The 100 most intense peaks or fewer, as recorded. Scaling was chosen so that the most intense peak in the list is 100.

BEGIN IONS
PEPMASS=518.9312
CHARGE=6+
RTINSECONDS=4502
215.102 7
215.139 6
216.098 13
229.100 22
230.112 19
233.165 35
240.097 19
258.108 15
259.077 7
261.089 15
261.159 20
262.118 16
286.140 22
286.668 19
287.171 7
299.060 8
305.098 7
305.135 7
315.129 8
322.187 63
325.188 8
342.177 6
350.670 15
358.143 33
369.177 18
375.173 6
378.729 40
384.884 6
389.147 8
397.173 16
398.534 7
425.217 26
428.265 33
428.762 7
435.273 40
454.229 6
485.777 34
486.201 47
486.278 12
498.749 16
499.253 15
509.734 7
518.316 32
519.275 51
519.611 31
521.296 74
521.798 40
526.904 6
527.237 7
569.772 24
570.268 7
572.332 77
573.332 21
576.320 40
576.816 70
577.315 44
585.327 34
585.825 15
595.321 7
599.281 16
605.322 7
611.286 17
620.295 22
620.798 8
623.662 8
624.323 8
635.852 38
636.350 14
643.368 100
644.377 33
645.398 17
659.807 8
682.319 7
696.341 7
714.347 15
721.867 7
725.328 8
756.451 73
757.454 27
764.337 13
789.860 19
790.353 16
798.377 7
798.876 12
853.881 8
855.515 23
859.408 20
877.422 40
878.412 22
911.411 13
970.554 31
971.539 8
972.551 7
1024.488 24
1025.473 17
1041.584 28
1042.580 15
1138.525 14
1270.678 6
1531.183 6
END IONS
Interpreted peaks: 322.187 y2 +FR, 435.273 y3 +L, 572.332 y4 +H, 286.668 y4^2, 643.368 y5 +A, 756.451 y6 +L, 378.729 y6^2, 855.515 y7 +V, 428.265 y7^2, 970.554 y8 +D, 485.777 y8^2, 1041.584 y9 +A, 521.296 y9^2, 585.327 y10^2 +Q, 1270.678 y11 +T, 635.852 y11^2, 623.662 y16^3, 261.159 b2 +LF, 714.347 b6, 877.422 b7 +Y, 1024.488 b8 +F, 1138.525 b9 +N, 569.772 b9^2, 620.295 b10^2 +T, 798.876 b13^2 +PME, 576.320 y10-H2O^2, 576.816 y10-NH3^2, 696.341 b6-H2O, 859.408 b7-H2O, 611.286 b10-H2O^2, 659.807 b11-H2O^2, 725.328 b12-H2O^2, 789.860 b13-H2O^2, 853.881 b14-H2O^2, 1025.473 b17-NH3^2, 233.165 a2, 215.102 int. DV, 215.139 int. IT, 216.098 int. NT, 229.100 int. PM, 230.112 int. TQ, 240.097 int. EQ-H2O, 258.108 int. EQ, 261.089 int. ME, 262.118 int. FN, 286.140 int. ADV, 315.129 int. QAD, 358.143 int. PME, 389.147 int. MEQ, 486.201 int. PMEQ, 599.281 int. PMEQI, 287.171 y4^2+i, 428.762 y7^2+i, 486.278 y8^2+i, 521.798 y9^2+i, 573.332 y4+i, 577.315 y10-NH3^2+i, 585.825 y10^2+i, 620.798 b10^2+i, 636.350 y11^2+i, 644.377 y5+i, 757.454 y6+i, 1042.580 y9+i
Candidate peptides:
1) LFQHSTYFNTPMEQITQADVLAHLFR with an M+1 precursor	98%
Mods: none
Formula: C142H211N37O40S
Matched intensity: 78%
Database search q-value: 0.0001
From protein: Uncharacterized protein (PSYICH_LOCUS1754, A0A9P0CJC7)
Location: 89-114
Residues the ladder does not order: L1-F2, Q3-T6, P11-E13, Q14-I15, F25-R26

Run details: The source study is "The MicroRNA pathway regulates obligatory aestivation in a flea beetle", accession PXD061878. The origin of the sample is Psylliodes chrysocephalus. Experimental condition: material: whole body, adult females (pool of 4). Cleaved with trypsin. Run on Q Exactive, fragmented with HCD.